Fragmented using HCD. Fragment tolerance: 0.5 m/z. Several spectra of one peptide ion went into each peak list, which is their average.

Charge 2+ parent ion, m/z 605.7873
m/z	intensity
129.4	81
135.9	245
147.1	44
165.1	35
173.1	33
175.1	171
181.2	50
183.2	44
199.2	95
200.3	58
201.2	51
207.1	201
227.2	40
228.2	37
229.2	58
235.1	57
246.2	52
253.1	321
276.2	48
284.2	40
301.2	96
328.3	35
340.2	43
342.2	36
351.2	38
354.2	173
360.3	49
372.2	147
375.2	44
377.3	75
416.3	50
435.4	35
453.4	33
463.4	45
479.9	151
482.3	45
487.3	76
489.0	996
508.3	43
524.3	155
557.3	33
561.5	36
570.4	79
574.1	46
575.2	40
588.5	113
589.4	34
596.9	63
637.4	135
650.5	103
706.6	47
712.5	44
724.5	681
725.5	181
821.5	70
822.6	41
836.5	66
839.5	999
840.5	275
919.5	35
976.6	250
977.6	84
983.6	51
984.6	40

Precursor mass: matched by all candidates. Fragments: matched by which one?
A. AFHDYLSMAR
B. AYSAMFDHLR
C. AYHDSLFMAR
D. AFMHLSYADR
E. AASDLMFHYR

Best fit: C

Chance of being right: 99%
Peaks accounted for: y1 at 175.1, a2 at 207.1, y2-NH3 at 229.2, b2 at 235.1, y2 at 246.2, b3-H2O at 354.2, y3-NH3 at 360.3, b3 at 372.2, y3 at 377.3, y8-H2O++ at 479.9, b4 at 487.3, y8++ at 489.0, y4 at 524.3, y9++ at 570.4, precursor-H2O++ at 596.9, y5 at 637.4, y6 at 724.5, y6 isotope at 725.5, y7-H2O at 821.5, y7-H2O isotope at 822.6, y7 at 839.5, y7 isotope at 840.5, y8 at 976.6, y8 isotope at 977.6